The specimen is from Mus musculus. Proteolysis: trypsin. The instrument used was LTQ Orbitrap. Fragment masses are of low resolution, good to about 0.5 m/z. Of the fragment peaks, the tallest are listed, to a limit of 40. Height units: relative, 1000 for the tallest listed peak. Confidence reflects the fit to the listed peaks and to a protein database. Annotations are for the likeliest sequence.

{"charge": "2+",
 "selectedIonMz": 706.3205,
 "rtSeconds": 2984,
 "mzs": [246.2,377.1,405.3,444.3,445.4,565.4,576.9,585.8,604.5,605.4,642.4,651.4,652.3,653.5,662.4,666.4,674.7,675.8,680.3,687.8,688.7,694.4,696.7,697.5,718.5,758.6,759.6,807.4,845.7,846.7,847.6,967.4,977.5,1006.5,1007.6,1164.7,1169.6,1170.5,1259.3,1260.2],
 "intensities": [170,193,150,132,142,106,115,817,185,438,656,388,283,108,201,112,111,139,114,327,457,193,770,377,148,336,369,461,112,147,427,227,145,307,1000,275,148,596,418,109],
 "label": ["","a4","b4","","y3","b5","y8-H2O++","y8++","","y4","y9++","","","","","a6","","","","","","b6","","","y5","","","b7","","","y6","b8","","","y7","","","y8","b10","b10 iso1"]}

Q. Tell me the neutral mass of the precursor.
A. It comes to 1410.626 Da, via (m/z − 1.00728) × 2.

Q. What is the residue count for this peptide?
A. 11 residues.

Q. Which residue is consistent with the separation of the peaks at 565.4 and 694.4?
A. Between the peaks lies a gap of 129.0, matching glutamate (E), for which the residue mass is 129.0.

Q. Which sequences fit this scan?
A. GALYC(cam)ELC(cam)YEK(+6) (near certain)

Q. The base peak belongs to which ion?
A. m/z 1007.6, ion y7, the last 7 residues (CELCYEK), charge 1+.

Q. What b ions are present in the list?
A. b4, b5, b6, b7, b8 and b10.

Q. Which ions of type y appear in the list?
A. y3, y4, y5, y6, y7, y8 and y9.